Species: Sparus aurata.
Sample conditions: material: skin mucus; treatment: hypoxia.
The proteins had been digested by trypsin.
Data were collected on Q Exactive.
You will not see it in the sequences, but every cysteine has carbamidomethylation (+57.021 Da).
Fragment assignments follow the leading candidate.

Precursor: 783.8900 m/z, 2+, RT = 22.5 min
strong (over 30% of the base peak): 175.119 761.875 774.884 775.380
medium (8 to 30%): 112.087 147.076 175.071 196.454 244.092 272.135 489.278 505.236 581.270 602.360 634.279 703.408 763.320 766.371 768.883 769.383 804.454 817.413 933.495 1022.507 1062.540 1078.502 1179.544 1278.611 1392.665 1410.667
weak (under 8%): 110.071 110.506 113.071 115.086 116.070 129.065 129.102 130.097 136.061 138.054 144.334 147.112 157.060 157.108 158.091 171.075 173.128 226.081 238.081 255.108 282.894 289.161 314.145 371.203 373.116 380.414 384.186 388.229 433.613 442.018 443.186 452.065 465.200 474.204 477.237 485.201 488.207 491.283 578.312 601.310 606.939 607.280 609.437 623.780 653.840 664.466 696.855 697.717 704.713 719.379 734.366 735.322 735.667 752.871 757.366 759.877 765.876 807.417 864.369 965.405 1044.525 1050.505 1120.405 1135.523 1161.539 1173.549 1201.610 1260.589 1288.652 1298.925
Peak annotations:
112.087	immonium R-NH3
147.076	a2
157.060	b2-H2O
157.108	y1-H2O
158.091	y1-NH3
175.071	b2
175.119	y1
244.092	b3-H2O
272.135	y2-NH3
289.161	y2
371.203	y3-NH3
388.229	y3
474.204	b9-H2O++
477.237	a5
488.207	b5-NH3
489.278	y4
505.236	b5
581.270	b11-H2O++
601.310	y10-NH3++
602.360	y5
634.279	b6
696.855	y12++
703.408	y6
735.322	a7
763.320	b7
774.884	precursor-H2O++
775.380	precursor-NH3++
804.454	y7
864.369	b8
933.495	y8
965.405	b9
1044.525	y9-H2O
1050.505	a10
1062.540	y9
1078.502	b10
1161.539	b11-H2O
1179.544	b11
1201.610	y10-NH3
1278.611	b12
1288.652	y11-NH3
1392.665	b13
Putative IDs:
#1 SSSSREETTLTVNR - 0.99
PTMs: none | Elemental formula: C61H107N21O27 | Calculated monoisotopic mass: 1565.7645 Da | Share of listed intensity explained: 61% | Cleavages seen: 10 of 13 | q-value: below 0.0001 | Organism: Sparus aurata